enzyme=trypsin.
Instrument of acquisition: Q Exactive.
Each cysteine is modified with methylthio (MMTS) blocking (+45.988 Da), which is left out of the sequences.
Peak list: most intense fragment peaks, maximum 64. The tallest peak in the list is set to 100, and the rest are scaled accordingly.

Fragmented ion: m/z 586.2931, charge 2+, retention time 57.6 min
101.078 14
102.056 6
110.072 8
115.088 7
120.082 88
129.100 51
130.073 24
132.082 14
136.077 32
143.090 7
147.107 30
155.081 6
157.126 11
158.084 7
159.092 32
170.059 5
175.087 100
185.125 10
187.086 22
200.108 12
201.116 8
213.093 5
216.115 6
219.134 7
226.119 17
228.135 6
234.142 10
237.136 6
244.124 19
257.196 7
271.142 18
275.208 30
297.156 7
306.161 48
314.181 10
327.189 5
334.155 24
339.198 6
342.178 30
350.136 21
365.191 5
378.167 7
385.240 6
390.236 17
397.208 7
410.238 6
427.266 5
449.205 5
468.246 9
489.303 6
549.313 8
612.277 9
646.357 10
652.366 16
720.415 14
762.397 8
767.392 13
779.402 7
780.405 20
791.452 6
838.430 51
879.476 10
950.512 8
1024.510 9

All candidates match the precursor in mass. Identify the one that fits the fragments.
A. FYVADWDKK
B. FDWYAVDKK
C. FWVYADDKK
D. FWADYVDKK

Answer: D (FWADYVDKK). Count of matched b and y ions: 3 for A, 4 for B, 5 for C and 8 for D.

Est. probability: 99%
Peaks accounted for: {"120.082": "imm F", "136.077": "imm Y", "159.092": "imm W", "257.196": "y2-H2O", "275.208": "y2", "306.161": "a2", "334.155": "b2", "350.136": "int ADY", "378.167": "int DYV", "390.236": "y3", "449.205": "int ADYV", "489.303": "y4", "652.366": "y5", "767.392": "y6", "838.430": "y7", "1024.510": "y8"}